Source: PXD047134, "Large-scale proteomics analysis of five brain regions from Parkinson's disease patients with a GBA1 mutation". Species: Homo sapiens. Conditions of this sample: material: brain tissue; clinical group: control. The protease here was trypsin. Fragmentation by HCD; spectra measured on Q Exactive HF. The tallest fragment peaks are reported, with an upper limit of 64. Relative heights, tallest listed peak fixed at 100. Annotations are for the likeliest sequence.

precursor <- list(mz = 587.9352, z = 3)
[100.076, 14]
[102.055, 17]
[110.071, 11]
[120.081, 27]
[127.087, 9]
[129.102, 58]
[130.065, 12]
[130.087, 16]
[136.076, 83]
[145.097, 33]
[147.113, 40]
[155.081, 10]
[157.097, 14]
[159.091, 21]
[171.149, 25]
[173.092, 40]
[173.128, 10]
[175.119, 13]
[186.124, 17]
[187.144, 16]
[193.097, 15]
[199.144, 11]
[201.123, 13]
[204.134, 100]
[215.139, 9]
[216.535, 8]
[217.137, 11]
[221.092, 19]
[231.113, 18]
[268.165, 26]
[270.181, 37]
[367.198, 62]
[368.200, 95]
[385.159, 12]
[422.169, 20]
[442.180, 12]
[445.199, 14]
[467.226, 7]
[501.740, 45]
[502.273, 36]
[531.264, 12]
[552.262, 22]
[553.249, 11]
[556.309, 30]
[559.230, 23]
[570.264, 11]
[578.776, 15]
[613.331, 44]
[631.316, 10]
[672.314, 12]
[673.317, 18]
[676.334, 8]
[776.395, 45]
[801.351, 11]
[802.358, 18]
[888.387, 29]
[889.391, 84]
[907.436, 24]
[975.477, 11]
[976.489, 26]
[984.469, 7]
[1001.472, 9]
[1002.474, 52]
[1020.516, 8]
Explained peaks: 175.119 y1+ +R, 502.273 y4+ +AQQ, 631.316 y5+ +E, 1002.474 y8+ +ANW, 501.740 y8++, 984.469 y8-H2O+, 231.113 a2+, 102.055 imm E, 120.081 imm F, 159.091 imm W
Proposed sequence: (pyro)-QFEDEKANWEAQQR (fairly high, 90%)
Theoretical neutral mass: 1760.7754 Da
Mass error: +4.7 ppm
Explained intensity: 15%
Cleavages seen: 4 of 13
Source protein: Septin-7 (SEPTIN7, Q16181)
Location: 403-416
Taxon: Homo sapiens